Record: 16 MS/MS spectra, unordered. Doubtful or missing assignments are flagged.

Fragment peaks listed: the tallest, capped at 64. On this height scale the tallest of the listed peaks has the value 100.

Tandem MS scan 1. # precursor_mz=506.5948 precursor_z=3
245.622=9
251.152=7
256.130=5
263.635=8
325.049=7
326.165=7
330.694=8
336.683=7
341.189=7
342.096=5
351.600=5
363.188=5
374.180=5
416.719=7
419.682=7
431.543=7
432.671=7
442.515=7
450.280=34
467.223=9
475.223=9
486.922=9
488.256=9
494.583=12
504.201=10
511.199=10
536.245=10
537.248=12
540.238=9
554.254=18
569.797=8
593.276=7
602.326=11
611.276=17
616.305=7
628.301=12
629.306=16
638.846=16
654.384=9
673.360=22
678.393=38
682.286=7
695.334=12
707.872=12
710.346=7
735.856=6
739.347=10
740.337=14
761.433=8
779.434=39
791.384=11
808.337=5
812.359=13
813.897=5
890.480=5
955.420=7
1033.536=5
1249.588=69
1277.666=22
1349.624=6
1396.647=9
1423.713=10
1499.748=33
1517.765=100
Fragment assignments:
b2+ 251.152
y5-H2O++ 330.694
y3+ 450.280
b4+ 467.223
b5-H2O+ 536.245
b5+ 554.254
y10++ 569.797
b6-H2O+ 593.276
b6+ 611.276
y5+ 678.393
b7+ 739.347
y6-H2O+ 761.433
y6+ 779.434
y7-NH3+ 890.480
b9+ 955.420
y9-H2O+ 1033.536
p+ 1517.765
Peptide: HLESSGQTDIFRK (near certain, 99%)
Chemical formula: C65H104N20O22 | Calculated monoisotopic mass: 1516.7634 Da | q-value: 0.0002

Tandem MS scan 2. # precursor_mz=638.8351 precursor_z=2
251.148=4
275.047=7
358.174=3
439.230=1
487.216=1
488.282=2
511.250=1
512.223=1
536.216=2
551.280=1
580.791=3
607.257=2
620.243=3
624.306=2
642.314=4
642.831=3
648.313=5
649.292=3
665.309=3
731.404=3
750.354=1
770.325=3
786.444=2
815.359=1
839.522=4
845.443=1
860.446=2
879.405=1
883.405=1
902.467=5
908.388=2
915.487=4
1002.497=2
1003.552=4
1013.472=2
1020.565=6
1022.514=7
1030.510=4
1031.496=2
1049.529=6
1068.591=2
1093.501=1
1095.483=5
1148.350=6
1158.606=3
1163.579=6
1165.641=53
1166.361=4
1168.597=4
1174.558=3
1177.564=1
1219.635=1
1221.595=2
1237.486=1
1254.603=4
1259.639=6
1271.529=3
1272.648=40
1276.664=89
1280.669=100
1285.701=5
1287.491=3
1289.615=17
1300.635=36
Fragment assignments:
b3-NH3+ 358.174
y4+ 488.282
y6+ 731.404
y7+ 845.443
y8+ 902.467
b9-H2O+ 1013.472
b9+ 1031.496
y9+ 1049.529
y10+ 1163.579
p+ 1276.664
Peptide: LNFGNKDQNVK (very likely, 90%)
Chemical formula: C55H89N17O18 | Calculated monoisotopic mass: 1275.6571 Da | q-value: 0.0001

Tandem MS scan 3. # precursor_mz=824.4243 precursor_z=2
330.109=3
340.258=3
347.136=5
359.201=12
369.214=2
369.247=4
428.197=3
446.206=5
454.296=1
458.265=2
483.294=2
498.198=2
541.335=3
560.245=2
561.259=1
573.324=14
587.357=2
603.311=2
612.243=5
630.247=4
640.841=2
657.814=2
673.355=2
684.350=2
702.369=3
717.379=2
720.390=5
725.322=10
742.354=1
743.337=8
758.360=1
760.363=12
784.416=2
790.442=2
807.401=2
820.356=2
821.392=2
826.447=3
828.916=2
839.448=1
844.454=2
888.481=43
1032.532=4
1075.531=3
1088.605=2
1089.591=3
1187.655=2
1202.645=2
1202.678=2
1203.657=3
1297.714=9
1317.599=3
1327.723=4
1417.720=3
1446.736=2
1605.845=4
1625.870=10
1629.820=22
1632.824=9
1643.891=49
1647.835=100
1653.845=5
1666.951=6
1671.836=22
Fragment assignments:
b3-NH3+ 330.109
b3+ 347.136
int(SLPA) 369.214
b4-H2O+ 428.197
b4+ 446.206
y4-H2O+ 458.265
b5+ 560.245
y5+ 573.324
b6-NH3+ 630.247
y6-H2O+ 702.369
y6+ 720.390
b7-H2O+ 742.354
b7-NH3+ 743.337
b7+ 760.363
y8+ 888.481
b10+ 1075.531
y10+ 1088.605
y11+ 1202.645
p+ 1647.835
Peptide: QSMVNSLPAFPTDIK (very likely, 90%)
Chemical formula: C73H118N18O23S | Calculated monoisotopic mass: 1646.8338 Da | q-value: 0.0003

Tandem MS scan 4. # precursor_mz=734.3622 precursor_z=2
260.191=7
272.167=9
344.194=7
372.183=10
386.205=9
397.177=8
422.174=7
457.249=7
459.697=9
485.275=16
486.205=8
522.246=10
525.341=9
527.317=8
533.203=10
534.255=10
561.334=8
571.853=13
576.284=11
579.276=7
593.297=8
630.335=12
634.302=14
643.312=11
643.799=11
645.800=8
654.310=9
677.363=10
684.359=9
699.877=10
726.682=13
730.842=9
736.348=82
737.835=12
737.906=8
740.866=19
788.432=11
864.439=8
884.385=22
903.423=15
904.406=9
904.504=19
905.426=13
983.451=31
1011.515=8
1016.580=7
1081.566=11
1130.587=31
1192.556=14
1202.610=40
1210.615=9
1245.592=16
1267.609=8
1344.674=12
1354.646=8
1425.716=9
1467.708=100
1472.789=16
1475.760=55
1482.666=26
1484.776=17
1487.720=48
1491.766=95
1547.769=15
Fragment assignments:
b4+ 386.205
y3+ 422.174
b5+ 485.275
y11++ 634.302
y7+ 884.385
y8+ 983.451
y10-H2O+ 1192.556
y11+ 1267.609
y12+ 1354.646
Peptide: LSGQVVEGLYDC(cam)K (very likely, 90%)
Chemical formula: C63H102N16O22S | Calculated monoisotopic mass: 1466.7075 Da | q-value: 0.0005

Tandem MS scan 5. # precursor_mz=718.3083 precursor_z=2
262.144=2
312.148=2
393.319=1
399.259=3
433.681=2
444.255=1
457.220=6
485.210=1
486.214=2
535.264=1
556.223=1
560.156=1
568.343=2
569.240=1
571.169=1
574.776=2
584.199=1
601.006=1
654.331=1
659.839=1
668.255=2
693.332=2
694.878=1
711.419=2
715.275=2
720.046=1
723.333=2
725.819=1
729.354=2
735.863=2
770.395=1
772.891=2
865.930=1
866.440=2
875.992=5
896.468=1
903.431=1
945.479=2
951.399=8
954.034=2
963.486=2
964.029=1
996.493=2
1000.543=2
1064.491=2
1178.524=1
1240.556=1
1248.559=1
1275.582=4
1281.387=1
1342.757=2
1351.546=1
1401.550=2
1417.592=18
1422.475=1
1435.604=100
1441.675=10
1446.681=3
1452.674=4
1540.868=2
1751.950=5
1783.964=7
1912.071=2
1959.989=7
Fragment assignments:
a4+ 457.220
b4+ 485.210
y4+ 535.264
b6+ 715.275
y7+ 951.399
y8+ 1064.491
y9+ 1178.524
y10+ 1275.582
p+ 1435.604
Peptide: C(cam)PNLDDWC(cam)LSR (very likely, 90%)
Chemical formula: C59H90N18O20S2 | Calculated monoisotopic mass: 1434.6020 Da | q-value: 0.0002

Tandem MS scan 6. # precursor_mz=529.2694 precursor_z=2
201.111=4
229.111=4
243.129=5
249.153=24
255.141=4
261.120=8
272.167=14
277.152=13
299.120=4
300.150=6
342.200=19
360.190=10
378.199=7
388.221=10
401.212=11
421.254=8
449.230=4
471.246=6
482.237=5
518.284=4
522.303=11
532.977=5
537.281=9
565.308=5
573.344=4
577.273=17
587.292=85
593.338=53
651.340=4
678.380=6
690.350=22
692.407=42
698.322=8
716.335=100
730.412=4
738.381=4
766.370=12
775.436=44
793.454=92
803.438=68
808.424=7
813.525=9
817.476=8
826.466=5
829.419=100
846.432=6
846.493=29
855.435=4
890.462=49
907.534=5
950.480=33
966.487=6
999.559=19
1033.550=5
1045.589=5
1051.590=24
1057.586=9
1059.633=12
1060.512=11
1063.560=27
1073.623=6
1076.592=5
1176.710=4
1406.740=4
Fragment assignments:
y2-NH3+ 255.141
y2+ 272.167
b3+ 342.200
y3+ 401.212
b4+ 471.246
y4+ 587.292
y5-H2O+ 698.322
y5+ 716.335
y6+ 829.419
Peptide: DLLEWEPR (near certain, 99%)
Chemical formula: C48H72N12O15 | Calculated monoisotopic mass: 1056.5240 Da | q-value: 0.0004

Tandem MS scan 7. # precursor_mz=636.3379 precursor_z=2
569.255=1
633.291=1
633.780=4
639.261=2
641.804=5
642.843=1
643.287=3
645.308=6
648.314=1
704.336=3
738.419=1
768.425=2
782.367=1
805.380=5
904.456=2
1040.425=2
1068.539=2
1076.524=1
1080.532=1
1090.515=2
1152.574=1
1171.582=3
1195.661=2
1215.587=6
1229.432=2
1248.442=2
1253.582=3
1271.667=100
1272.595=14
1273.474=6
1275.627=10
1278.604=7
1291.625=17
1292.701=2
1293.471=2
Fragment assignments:
b7+ 738.419
b10+ 1068.539
p+ 1271.667
Peptide: SRPLNAVSQDGK (toss-up, 60%)

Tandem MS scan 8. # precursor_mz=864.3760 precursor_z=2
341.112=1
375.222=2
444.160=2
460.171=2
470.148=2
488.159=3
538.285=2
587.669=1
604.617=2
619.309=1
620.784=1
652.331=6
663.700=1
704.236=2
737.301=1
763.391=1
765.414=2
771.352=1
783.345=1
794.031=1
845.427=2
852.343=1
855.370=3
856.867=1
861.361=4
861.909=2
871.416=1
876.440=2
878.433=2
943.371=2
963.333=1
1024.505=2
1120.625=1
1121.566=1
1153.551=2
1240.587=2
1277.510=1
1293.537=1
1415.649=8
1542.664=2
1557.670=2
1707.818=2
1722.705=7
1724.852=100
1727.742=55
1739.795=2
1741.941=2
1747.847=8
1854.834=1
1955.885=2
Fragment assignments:
b4-H2O+ 341.112
y3+ 375.222
b5-H2O+ 470.148
b5+ 488.159
y4+ 538.285
y5+ 652.331
b7+ 704.236
y6+ 765.414
y13++ 771.352
p-H2O++ 855.370
b9+ 963.333
y8+ 1024.505
y9+ 1153.551
y10+ 1240.587
p+ 1727.742
Peptide: GEDGESEC(cam)VINYVEK (very likely, 90%)
Chemical formula: C71H110N18O30S | Calculated monoisotopic mass: 1726.7356 Da | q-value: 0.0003

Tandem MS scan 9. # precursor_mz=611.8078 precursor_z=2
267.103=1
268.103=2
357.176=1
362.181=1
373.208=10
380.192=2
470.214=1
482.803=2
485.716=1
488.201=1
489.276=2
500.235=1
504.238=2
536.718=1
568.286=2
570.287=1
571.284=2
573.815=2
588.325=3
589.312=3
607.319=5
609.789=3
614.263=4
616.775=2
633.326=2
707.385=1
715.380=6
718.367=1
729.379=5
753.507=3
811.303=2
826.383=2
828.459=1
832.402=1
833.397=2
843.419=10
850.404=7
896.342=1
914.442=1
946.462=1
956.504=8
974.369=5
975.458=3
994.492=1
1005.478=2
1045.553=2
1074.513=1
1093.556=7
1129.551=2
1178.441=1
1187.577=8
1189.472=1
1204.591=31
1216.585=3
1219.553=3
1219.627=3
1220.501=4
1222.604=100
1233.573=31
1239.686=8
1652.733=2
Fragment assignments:
b3-H2O+ 362.181
y3+ 373.208
b3+ 380.192
b5-H2O+ 589.312
b5+ 607.319
y6+ 729.379
b7-H2O+ 832.402
y7+ 843.419
b7+ 850.404
y8+ 956.504
y9+ 1093.556
p+ 1222.604
Peptide: EHLNIQDPEK (near certain, 99%)
Chemical formula: C52H83N15O19 | Calculated monoisotopic mass: 1221.5990 Da | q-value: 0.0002

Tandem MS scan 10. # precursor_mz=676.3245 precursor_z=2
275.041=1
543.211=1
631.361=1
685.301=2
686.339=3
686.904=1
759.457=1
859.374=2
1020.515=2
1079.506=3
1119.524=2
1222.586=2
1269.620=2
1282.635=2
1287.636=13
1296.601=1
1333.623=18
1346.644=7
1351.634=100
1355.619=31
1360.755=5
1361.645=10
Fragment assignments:
y5+ 631.361
y6+ 759.457
y10+ 1222.586
p+ 1351.634
Peptide: ENDSM(ox)KEELLK (very likely, 90%)
Chemical formula: C55H94N14O23S | Calculated monoisotopic mass: 1350.6337 Da | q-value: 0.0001

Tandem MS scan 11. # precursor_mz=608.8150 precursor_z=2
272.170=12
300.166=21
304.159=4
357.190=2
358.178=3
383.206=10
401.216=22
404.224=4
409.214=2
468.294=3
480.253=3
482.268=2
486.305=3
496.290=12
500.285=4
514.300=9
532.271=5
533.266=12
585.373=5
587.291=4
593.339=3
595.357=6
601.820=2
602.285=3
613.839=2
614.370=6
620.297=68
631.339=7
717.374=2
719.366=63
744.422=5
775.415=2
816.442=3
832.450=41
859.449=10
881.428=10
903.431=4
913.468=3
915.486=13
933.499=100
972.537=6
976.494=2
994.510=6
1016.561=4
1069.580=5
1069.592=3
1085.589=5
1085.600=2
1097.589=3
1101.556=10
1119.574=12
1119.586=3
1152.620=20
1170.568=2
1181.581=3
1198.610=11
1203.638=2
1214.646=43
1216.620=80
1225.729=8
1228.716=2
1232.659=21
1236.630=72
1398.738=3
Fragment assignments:
y2+ 304.159
b3+ 358.178
y4+ 532.271
y5+ 631.339
y6+ 744.422
y7+ 859.449
b8+ 913.468
y8+ 972.537
y9+ 1069.592
p+ 1216.620
Peptide: M(ox)PIDLVIDER (very likely, 90%)
Chemical formula: C52H89N13O18S | Calculated monoisotopic mass: 1215.6169 Da | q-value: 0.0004

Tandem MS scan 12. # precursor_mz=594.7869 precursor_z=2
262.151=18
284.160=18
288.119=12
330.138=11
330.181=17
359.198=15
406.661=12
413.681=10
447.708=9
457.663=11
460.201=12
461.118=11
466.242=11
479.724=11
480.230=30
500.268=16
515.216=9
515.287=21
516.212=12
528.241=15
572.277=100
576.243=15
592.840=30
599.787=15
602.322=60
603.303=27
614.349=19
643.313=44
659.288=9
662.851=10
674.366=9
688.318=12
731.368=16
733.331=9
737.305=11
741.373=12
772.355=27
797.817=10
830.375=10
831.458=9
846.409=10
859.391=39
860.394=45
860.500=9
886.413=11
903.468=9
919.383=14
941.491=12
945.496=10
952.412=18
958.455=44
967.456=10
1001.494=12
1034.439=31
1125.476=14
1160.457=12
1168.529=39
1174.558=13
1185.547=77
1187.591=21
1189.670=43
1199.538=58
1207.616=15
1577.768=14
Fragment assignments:
int(SEA) 288.119
b3+ 330.181
y9++ 479.724
b5-H2O+ 528.241
y5+ 572.277
y6+ 643.313
y7+ 772.355
y8+ 859.391
y9+ 958.455
Peptide: MVVSEAPDGQR (near certain, 99%)
Chemical formula: C48H81N15O18S | Calculated monoisotopic mass: 1187.5605 Da | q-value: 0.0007

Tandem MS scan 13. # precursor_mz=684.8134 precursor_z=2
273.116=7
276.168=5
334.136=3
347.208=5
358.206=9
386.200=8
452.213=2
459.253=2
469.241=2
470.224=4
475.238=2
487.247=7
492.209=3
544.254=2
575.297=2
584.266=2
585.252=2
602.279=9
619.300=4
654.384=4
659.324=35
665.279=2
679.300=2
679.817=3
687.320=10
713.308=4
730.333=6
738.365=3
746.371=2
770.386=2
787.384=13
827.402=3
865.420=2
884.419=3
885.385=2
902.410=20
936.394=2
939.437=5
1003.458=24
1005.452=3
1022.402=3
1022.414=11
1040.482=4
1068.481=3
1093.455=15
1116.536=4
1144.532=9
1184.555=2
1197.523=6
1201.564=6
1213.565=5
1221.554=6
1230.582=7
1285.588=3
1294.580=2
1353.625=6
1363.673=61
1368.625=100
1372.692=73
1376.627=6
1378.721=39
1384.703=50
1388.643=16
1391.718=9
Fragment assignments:
b2+ 276.168
b3+ 347.208
b5+ 575.297
y10-H2O++ 602.279
y5+ 665.279
b6-NH3+ 687.320
y8+ 1022.414
b9+ 1093.455
y10+ 1221.554
Peptide: FKAPMEEMEEK (very likely, 90%)
Chemical formula: C59H93N13O20S2 | Calculated monoisotopic mass: 1367.6101 Da | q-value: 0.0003

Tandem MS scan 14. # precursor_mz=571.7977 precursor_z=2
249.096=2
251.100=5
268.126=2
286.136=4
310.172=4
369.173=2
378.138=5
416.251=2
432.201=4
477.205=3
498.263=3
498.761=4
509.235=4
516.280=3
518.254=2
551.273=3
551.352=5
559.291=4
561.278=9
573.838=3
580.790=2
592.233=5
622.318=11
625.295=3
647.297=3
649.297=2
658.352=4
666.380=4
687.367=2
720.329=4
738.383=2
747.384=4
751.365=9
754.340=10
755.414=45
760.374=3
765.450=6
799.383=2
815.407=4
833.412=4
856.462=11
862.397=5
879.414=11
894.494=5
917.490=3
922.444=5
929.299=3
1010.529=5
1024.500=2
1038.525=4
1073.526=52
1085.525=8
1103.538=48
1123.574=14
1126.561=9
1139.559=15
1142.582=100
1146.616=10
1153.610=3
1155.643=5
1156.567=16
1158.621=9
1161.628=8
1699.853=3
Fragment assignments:
b2+ 249.096
y2+ 310.172
b3+ 378.138
b4+ 477.205
y8++ 516.280
y4+ 551.352
b5+ 592.233
y5+ 666.380
b6+ 720.329
y6+ 765.450
b7-H2O+ 815.407
b7+ 833.412
y7+ 894.494
p+ 1142.582
Peptide: (pyro)-QHEVDKLYK (very likely, 90%)
Chemical formula: C52H79N13O16 | Calculated monoisotopic mass: 1141.5768 Da | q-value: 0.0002

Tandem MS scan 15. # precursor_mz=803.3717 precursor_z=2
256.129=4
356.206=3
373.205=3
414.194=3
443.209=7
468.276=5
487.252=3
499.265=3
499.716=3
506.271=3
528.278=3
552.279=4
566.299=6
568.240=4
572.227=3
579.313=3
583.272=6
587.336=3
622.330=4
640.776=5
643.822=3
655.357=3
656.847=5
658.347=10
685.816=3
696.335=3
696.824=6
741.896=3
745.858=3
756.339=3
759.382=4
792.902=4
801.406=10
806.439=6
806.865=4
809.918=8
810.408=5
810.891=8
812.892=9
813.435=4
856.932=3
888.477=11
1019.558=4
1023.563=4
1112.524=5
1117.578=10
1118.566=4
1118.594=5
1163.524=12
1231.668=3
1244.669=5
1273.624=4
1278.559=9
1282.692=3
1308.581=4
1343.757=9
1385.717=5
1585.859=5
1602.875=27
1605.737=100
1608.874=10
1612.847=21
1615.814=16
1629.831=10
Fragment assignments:
b4+ 443.209
y11++ 696.335
y12++ 745.858
y9+ 1163.524
y10+ 1278.559
p+ 1605.737
Peptide: DVLDPFNDEEKER (very likely, 90%)
Chemical formula: C68H104N18O27 | Calculated monoisotopic mass: 1604.7318 Da | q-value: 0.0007

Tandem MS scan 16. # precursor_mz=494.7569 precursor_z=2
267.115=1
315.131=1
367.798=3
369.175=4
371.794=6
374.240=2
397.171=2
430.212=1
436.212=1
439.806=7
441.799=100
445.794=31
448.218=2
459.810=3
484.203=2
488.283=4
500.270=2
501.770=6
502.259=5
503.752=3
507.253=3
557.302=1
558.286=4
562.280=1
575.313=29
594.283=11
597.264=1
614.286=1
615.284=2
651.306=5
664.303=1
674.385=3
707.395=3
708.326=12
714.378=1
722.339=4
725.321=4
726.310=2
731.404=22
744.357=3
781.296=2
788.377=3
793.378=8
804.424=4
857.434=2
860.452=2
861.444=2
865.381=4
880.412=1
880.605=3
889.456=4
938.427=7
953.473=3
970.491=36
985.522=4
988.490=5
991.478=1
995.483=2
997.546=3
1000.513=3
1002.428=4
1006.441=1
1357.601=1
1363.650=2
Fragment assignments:
b3+ 315.131
y3+ 374.240
b4-NH3+ 397.171
b5-NH3+ 484.203
y4+ 488.283
y5-H2O+ 557.302
y5-NH3+ 558.286
y5+ 575.313
b6-H2O+ 597.264
b6+ 615.284
y6+ 674.385
y7-NH3+ 714.378
b7-H2O+ 725.321
b7-NH3+ 726.310
y7+ 731.404
y8+ 860.452
Peptide: QEGVSNQVK (near certain, 99%)
Chemical formula: C40H69N13O16 | Calculated monoisotopic mass: 987.4985 Da | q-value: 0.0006

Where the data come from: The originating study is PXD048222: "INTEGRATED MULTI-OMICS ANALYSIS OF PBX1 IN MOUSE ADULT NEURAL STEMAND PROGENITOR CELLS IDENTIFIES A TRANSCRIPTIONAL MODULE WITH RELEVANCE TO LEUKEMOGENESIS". The material is from Mus musculus. Proteins lysed in SDS/urea, reduced with TCEP, alkylated with iodoacetamide, digested on S-Trap micro columns with trypsin/Lys-C, desalted on C18 SPE; LC-MS/MS on timsTOF Pro 2; replicate 1 in one batch, replicates 2-3 in a second batch. Digestion of the proteins employed trypsin. The spectra were recorded on timsTOF Pro 2. The software merged each recognised isotope cluster into one peak at charge 1.